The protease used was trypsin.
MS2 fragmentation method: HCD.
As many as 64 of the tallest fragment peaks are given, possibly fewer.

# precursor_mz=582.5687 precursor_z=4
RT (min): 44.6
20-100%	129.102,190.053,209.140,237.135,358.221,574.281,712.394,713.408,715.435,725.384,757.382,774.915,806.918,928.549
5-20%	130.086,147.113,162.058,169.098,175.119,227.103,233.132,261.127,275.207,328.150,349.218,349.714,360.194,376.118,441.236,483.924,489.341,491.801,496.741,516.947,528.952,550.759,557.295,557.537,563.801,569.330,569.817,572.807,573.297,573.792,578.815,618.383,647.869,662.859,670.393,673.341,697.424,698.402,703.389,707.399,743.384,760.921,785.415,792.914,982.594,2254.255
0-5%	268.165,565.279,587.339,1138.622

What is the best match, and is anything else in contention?
1. [Acetyl]-M[Oxidation]EGVEEKKKEVPAVPETLKK - very strong, 99%

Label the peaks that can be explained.
129.102	y1-H2O
130.086	y1-NH3
147.113	y1
162.058	a1
169.098	internal PA
190.053	b1
227.103	internal PE
268.165	internal VPA
275.207	y2
328.150	internal PET
349.218	y6-H2O 2+
358.221	y6 2+
376.118	b3
441.236	internal PETL
489.341	y4
491.801	y9 2+
569.330	internal PETLK
618.383	y5
670.393	y18 3+
673.341	b11 2+
697.424	y6-H2O
698.402	y6-NH3
713.408	y19 3+
715.435	y6
757.382	b13 2+
806.918	b14 2+
982.594	y9

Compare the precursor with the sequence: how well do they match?
m/z (calc) = 582.5686; error = +0.1 ppm.

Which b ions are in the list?
b1, b3, b11, b13 and b14.

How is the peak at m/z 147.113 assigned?
Ion y1 is the peak at m/z 147.113: the last residue (K), charge 1+.

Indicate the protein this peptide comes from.
Large ribosomal subunit protein uL30 (RPL7, P18124), residues 1 to 20.